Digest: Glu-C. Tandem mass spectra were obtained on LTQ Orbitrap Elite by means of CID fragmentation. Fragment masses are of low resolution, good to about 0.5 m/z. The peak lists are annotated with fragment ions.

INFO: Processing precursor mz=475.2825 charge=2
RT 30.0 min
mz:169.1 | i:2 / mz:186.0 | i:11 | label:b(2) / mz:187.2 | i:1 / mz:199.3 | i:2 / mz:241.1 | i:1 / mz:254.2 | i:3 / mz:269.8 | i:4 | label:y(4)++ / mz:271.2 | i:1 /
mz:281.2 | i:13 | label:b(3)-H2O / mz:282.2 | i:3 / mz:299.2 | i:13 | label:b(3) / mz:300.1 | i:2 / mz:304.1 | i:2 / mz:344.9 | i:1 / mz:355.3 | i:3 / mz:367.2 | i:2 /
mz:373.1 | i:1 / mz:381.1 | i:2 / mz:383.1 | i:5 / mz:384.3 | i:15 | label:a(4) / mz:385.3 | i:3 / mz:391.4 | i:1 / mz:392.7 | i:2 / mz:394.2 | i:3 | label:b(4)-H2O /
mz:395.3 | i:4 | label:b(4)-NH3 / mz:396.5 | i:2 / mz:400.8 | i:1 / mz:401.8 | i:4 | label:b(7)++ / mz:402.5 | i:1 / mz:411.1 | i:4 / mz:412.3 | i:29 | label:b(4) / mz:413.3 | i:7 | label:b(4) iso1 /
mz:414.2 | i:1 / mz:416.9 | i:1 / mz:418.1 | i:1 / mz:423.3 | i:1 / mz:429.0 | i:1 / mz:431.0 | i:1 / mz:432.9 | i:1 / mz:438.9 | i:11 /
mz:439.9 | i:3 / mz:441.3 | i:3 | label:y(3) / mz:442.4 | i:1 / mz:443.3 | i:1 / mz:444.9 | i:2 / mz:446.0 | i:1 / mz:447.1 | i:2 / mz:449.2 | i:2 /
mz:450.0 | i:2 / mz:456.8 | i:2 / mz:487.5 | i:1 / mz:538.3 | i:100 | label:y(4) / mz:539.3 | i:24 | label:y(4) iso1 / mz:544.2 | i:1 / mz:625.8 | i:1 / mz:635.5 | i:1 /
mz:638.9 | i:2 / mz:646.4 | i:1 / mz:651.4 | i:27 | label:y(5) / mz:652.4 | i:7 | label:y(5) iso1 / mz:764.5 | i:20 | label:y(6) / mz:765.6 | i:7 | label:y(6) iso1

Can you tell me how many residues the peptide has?
Residues: 8.

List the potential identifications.
GKIIPHRE, probability 99%

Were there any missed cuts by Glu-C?
No missed sites.

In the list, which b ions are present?
b2, b3, b4 and b7.

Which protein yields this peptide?
SDO1-like protein C21C3.19 (SPBC21C3.19, Q9P7K6), residues 91 to 98.